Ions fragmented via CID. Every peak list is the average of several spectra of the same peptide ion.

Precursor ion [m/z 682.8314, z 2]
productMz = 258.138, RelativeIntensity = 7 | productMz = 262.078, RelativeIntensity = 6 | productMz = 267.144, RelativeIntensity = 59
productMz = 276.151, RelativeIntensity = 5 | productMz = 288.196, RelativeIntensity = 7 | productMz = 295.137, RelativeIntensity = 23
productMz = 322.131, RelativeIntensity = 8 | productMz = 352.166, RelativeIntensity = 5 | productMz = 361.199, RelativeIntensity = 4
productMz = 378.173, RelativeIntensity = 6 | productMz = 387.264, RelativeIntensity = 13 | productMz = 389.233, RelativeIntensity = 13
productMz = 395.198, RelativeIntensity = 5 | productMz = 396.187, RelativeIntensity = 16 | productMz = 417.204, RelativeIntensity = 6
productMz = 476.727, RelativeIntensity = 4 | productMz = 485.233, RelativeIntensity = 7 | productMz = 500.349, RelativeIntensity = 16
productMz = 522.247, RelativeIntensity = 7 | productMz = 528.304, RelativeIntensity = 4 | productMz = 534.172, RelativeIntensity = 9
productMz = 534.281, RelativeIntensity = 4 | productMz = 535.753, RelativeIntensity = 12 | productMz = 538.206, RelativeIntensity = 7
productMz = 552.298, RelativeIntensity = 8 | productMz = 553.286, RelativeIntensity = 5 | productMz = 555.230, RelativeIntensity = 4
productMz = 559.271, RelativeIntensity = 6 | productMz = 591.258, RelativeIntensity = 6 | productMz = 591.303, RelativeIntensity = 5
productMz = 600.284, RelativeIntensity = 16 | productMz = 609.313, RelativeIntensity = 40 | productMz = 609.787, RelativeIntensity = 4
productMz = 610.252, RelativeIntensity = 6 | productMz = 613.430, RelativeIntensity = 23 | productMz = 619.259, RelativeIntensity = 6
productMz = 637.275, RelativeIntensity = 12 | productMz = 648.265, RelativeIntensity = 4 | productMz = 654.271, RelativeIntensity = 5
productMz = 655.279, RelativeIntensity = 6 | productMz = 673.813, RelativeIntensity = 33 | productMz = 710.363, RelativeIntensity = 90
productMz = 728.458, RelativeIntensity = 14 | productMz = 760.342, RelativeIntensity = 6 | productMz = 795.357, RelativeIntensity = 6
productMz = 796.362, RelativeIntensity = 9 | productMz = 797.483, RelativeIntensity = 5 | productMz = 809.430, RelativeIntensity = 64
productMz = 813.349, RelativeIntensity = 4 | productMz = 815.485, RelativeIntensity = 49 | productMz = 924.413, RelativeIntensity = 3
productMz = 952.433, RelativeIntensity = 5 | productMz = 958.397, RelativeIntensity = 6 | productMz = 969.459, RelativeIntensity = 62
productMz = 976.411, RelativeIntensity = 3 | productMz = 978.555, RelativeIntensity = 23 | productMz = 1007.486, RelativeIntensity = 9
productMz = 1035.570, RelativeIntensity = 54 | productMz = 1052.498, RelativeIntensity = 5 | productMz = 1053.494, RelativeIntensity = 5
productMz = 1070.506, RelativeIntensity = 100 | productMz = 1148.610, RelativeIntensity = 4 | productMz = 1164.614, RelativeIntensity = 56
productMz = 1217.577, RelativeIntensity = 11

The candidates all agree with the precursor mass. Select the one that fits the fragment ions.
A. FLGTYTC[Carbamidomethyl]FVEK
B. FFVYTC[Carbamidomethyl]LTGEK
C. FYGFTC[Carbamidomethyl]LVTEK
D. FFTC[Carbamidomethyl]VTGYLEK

FFTC[Carbamidomethyl]VTGYLEK, listed as D. For the b and y ions, the match counts are 3 for A, 6 for B, 3 for C and 16 for D.

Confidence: near certain
Peaks accounted for: 1070.506 y9, 710.363 y6, 809.430 y7, 969.459 y8, 267.144 a2, 609.313 y5, 673.813 p-18(2+), 295.137 b2, 600.284 y10-18(2+), 396.187 b3, 389.233 y3, 637.275 b5-18, 535.753 y9(2+), 1217.577 y10, 552.298 y4, 322.131 int(TGY), 258.138 y2-18, 538.206 b4-18, 485.233 y8(2+), 378.173 b3-18, 262.078 int(TC[Carbamidomethyl]), 655.279 b5, 958.397 b8-18, 1053.494 y9-17, 591.303 y5-18, 276.151 y2, 1052.498 y9-18, 952.433 y8-17, 476.727 y8-17(2+), 813.349 b7, 534.281 y4-18, 976.411 b8